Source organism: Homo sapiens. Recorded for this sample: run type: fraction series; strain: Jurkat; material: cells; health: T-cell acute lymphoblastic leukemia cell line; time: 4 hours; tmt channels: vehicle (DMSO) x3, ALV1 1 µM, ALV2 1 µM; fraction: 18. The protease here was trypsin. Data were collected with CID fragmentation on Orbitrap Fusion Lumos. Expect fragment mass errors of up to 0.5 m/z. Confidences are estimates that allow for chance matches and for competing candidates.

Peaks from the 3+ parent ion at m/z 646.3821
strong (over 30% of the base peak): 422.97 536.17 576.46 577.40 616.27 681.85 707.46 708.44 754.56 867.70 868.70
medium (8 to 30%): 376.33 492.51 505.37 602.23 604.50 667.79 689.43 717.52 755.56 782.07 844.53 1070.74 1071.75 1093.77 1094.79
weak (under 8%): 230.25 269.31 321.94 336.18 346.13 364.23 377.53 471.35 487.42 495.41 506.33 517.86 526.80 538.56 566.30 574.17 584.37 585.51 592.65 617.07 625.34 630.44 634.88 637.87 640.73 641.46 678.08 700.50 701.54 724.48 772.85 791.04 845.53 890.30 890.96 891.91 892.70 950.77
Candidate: [TMT6plex]-QLLGLLPEHMAEK[TMT6plex]
ID confidence: very strong
PTMs: a TMT 6/10/11-plex tag on the N-terminus and a TMT 6/10/11-plex tag on K13 | Elemental formula: C82[13C]8H151N19[15N]2O23S | Precursor mass error: +1.2 ppm | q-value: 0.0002 | Protein: Transmembrane protein 201 (TMEM201, Q5SNT2) | Residues: 273-285 | Observed mass: 1936.124 Da
Peak annotations:
ion	m/z
y1	376.33
y2	505.37
y3	576.46
y4	707.46
y5	844.53
y5²⁺	422.97
y7	1070.74
y7²⁺	536.17
b2	471.35
b3	584.37
b4	641.46
b5	754.56
b6	867.70
b8	1093.77
b9²⁺	616.27
b10²⁺	681.85
y4-H2O	689.43
y2 isotope	506.33
y3 isotope	577.40
y5 isotope	845.53
y7 isotope	1071.75